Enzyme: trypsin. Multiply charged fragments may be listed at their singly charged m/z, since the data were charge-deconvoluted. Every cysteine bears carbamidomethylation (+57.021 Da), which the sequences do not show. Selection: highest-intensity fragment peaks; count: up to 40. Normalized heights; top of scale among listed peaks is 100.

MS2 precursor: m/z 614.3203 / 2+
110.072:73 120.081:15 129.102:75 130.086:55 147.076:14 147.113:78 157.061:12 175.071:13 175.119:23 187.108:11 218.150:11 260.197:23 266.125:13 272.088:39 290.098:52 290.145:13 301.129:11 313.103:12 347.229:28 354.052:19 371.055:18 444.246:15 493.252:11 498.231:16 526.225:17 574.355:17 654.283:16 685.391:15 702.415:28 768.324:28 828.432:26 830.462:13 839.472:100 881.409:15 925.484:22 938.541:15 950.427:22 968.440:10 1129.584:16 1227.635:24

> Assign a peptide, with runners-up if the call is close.
SSDVHQNISLK [99%]

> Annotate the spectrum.
110.072 [H immonium] | 129.102 [y1-H2O] | 130.086 [y1-NH3] | 147.076 [a2] | 147.113 [y1] | 157.061 [b2-H2O] | 175.071 [b2] | 260.197 [y2] | 266.125 [int(HQ)] | 272.088 [b3-H2O] | 290.098 [b3] | 347.229 [y3] | 493.252 [int(HQNI)] | 498.231 [a5] | 526.225 [b5] | 574.355 [y5] | 654.283 [b6] | 685.391 [y6-NH3] | 702.415 [y6] | 768.324 [b7] | 839.472 [y7] | 881.409 [b8] | 938.541 [y8] | 950.427 [b9-H2O] | 968.440 [b9] | 1227.635 [p]

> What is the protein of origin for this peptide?
Glycylpeptide N-tetradecanoyltransferase (LOC118279516, A0A2H1WVX7, Spodoptera frugiperda), residues 53 to 63.

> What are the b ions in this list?
b2, b3, b5, b6, b7, b8 and b9.

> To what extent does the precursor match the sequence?
The calculated m/z equals 614.3200; accordingly, the error equals +0.4 ppm.

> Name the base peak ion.
m/z 839.472 is assigned as y7, that is, the last 7 residues (HQNISLK), charge 1+.